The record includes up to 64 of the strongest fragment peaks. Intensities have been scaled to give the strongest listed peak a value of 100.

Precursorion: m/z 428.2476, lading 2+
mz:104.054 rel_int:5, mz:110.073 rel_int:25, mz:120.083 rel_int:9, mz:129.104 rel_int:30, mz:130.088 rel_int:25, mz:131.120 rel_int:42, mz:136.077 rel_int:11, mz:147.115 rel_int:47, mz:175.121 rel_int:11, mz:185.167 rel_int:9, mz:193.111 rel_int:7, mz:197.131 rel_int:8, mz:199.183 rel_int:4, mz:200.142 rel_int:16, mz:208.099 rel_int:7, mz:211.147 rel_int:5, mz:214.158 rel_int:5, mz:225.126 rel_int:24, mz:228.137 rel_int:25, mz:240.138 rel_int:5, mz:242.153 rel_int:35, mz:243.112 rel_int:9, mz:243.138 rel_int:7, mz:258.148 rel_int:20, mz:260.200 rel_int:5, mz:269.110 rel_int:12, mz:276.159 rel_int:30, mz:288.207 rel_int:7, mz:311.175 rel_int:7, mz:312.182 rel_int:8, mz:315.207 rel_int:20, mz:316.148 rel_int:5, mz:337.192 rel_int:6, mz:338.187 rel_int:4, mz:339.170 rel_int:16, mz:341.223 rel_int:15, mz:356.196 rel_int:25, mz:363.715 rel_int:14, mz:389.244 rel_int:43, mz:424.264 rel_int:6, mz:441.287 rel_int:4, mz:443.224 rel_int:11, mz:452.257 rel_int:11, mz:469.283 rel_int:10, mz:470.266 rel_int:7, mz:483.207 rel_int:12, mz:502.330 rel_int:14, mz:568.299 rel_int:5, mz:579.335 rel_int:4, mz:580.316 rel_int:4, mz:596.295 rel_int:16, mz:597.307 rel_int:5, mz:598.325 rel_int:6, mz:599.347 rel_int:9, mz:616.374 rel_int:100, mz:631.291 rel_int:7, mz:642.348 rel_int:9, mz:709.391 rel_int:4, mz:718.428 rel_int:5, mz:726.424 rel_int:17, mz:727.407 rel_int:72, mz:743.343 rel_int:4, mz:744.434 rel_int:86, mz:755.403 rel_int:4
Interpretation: HMVDLIK (90%)
PTMs: none
Formula: C38H66N10O10S
Error: +14.3 ppm
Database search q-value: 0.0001
Measured neutral mass: 854.481 Da
Peak labels:
- 104.054: Imm-M
- 110.073: Imm-H
- 129.104: y1-H2O
- 130.088: y1-NH3
- 147.115: y1
- 260.200: y2
- 269.110: b2
- 483.207: b4
- 568.299: a5
- 596.295: b5
- 718.428: y6

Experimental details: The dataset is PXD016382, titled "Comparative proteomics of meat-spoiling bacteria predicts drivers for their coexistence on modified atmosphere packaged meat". Sample conditions: material: bacterial cells; medium: meat simulation medium; time: exponential growth phase. The peptides come from proteins digested with trypsin. Spectra were recorded on Q Exactive HF-X using HCD fragmentation.